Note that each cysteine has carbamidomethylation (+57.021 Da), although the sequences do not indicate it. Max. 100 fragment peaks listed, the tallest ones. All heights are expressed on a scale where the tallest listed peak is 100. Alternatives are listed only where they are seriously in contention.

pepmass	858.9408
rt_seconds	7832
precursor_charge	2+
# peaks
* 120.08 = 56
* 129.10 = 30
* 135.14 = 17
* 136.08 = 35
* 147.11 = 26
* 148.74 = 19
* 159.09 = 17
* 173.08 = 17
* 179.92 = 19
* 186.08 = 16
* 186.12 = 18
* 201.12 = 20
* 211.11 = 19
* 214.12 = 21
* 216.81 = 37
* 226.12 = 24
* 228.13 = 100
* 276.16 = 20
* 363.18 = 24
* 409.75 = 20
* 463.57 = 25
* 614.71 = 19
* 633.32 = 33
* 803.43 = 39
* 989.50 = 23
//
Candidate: INVNGVMWGIQAASEK
Certainty: probable
Could also be: none in contention
PTMs: none | Molecular formula: C75H121N21O23S | Calculated monoisotopic mass: 1715.8665 Da | Precursor error: +0.3 ppm | Matched intensity: 50% | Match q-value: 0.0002 | Protein match: Diacetyl reductase [(S)-acetoin forming] (budC, B4F1A2) | Observed mass: 1715.867 Da
Assigned peaks: {"y1-H2O": 129.10, "y1": 147.11, "imm(W)": 159.09, "int(NV-CO)": 186.12, "b2-NH3": 211.11, "int(NV)": 214.12, "b2": 228.13, "y3": 363.18, "y6": 633.32, "y8": 803.43, "y9": 989.50}

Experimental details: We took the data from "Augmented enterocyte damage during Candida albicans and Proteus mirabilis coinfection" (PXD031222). Organisms in this study: Candida albicans and Proteus mirabilis HI4320. The sample: strain: HI4320; medium: KBM cell culture medium; treatment: none (unconditioned medium); time: 5 h. Enzyme used for proteolysis: trypsin. Acquisition instrument: Q Exactive HF.